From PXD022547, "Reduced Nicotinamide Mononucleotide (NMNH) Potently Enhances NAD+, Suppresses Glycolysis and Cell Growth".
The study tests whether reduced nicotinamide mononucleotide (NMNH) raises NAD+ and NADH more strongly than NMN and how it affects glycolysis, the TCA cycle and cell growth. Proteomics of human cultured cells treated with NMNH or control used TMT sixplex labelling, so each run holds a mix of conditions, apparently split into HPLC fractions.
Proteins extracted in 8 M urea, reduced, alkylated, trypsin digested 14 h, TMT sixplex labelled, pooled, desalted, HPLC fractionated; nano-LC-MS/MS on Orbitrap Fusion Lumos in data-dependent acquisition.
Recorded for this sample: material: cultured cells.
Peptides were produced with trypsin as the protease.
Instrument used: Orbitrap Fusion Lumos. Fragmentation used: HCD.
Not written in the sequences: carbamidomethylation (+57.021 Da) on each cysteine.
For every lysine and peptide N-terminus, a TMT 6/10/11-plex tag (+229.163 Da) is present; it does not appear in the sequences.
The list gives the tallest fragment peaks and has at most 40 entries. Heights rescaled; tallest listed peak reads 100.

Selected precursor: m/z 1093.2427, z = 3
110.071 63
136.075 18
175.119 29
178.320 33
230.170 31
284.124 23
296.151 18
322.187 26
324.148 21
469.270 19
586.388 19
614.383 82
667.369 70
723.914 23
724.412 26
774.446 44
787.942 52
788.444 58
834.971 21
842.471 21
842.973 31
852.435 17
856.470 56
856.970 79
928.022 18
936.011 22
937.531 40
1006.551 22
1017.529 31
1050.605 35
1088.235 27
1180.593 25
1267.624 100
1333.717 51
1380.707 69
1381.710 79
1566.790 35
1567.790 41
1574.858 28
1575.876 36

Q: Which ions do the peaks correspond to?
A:
m/z 175.119: y1 +R
m/z 774.446: y7
m/z 1017.529: y9 +NE
m/z 1180.593: y10 +Y
m/z 1267.624: y11 +S
m/z 1380.707: y12 +I
m/z 1566.790: y13 +W
m/z 852.435: y14++ +H
m/z 614.383: b3 +RVE
m/z 937.531: b6 +PPE
m/z 469.270: b6++
m/z 1050.605: b7 +L
m/z 1333.717: b10 +PAD
m/z 667.369: b10++
m/z 723.914: b11++ +L
m/z 1574.858: b12 +Q
m/z 787.942: b12++
m/z 856.470: b13++ +H
m/z 586.388: a3
m/z 284.124: internal-PAD
m/z 296.151: internal-HW-CO
m/z 324.148: internal-HW
m/z 110.071: immonium H
m/z 136.075: immonium Y
m/z 230.170: cleaved tag
m/z 724.412: b11++ isotope
m/z 788.444: b12++ isotope
m/z 856.970: b13++ isotope
m/z 1381.710: y12 isotope
m/z 1567.790: y13 isotope

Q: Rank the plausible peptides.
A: RVEPPELPADLQHWISYNEASSQLLR, 99%

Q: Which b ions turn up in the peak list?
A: b3, b6, b7, b10, b11, b12 and b13.

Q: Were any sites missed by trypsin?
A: 1, C-terminal to R1.

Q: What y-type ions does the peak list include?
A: y1, y7, y9, y10, y11, y12, y13 and y14.